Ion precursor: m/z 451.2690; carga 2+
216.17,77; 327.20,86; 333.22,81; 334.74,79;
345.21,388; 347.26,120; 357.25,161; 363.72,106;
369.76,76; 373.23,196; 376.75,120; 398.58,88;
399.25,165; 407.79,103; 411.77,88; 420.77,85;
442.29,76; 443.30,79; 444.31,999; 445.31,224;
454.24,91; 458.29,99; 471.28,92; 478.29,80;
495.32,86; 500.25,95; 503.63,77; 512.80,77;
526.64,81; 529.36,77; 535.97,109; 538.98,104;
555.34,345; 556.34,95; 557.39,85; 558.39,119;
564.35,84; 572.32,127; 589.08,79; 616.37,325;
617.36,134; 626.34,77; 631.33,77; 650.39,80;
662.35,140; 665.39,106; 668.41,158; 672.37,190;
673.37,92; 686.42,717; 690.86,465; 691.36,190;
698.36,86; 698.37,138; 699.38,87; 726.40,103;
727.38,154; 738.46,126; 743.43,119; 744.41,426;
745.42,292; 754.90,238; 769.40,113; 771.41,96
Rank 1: SKEIPSKL
Confidence in the match: 0.85
Elemental formula: C40H72N10O13 | Monoisotopic mass: 900.5280 Da | Precursor mass error: -5.1 ppm | Matched intensity: 36% | Measured neutral mass: 900.523 Da | Order taken from the database: S6-L8
Peak labels:
- 444.31: y4
- 686.42: y6
- 345.21: b3
- 555.34: b5
- 445.31: y4 isotope
- 668.41: y6-H2O
- 347.26: y3
- 407.79: y7^2+
- 458.29: b4
- 556.34: b5 isotope
- 327.20: b3-H2O
- 557.39: y5
- 334.74: y6-H2O^2+
- 216.17: b2
- 442.29: precursor-H2O^2+

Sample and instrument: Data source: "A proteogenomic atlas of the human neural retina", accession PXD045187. Taxonomy: Homo sapiens. Proteolysis was carried out with chymotrypsin. Acquisition instrument: timsTOF Pro 2. The fragment scans are low resolution (about ±0.5 m/z).